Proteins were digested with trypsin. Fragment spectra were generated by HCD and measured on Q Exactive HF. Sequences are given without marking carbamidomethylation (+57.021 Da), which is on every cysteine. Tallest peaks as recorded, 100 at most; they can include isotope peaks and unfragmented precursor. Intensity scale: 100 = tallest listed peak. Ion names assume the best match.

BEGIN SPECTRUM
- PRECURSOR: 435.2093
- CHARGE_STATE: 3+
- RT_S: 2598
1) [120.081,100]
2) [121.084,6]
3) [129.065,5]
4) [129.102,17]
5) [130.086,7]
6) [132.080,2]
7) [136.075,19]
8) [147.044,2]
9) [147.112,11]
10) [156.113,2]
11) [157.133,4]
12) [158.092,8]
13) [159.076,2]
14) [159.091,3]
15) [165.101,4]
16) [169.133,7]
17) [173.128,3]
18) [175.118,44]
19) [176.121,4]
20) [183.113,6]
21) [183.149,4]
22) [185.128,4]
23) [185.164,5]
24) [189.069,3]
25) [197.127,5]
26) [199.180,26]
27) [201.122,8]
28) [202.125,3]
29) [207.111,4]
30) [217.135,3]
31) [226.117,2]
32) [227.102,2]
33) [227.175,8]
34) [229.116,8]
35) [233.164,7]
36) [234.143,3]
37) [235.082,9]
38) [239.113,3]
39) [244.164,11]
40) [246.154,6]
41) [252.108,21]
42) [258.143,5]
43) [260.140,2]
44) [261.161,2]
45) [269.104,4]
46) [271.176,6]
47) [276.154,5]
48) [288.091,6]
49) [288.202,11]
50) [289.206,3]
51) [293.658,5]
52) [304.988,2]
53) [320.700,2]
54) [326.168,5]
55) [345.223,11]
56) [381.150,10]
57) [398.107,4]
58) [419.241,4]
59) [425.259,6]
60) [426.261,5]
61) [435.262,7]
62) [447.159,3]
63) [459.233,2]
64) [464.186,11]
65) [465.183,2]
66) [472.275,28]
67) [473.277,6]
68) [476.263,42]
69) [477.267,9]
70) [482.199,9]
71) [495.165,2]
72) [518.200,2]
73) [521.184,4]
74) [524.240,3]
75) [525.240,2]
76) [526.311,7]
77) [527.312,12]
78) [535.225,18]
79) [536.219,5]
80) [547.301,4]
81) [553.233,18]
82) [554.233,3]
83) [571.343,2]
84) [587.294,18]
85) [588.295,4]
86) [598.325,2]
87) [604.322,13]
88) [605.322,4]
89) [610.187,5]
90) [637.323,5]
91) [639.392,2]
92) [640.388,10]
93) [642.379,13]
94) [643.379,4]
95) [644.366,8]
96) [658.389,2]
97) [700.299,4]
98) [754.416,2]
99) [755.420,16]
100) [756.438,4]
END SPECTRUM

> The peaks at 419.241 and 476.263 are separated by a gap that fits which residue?
The gap comes to 57.022. The residue that fits is glycine (G), residue mass 57.021.

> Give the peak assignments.
175.118 -> y1+ +R, 288.202 -> y2+ +L, 419.241 -> y3+ +M, 476.263 -> y4+ +G, 604.322 -> y5+ +Q, 252.108 -> b2+ +NH, 381.150 -> b3+ +E, 482.199 -> b4+ +T, 553.233 -> b5+ +A, 700.299 -> b6+ +F, 158.092 -> y1-NH3+, 271.176 -> y2-NH3+, 459.233 -> y4-NH3+, 587.294 -> y5-NH3+, 235.082 -> b2-NH3+, 464.186 -> b4-H2O+, 535.225 -> b5-H2O+, 525.240 -> a5+, 189.069 -> int GM, 120.081 -> imm(F), 121.084 -> imm(F) iso1, 176.121 -> y1+ iso1, 289.206 -> y2+ iso1, 477.267 -> y4+ iso1, 554.233 -> b5+ iso1, 588.295 -> y5-NH3+ iso1, 605.322 -> y5+ iso1

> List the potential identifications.
NHETAFQGMLR - 99%

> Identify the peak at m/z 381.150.
Ion: b3+. m/z: 381.150. Corresponds to the first 3 residues (NHE), charge 1+.

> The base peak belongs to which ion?
Peak m/z 120.081 -> imm(F): the immonium ion of phenylalanine.

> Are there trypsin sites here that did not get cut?
Zero.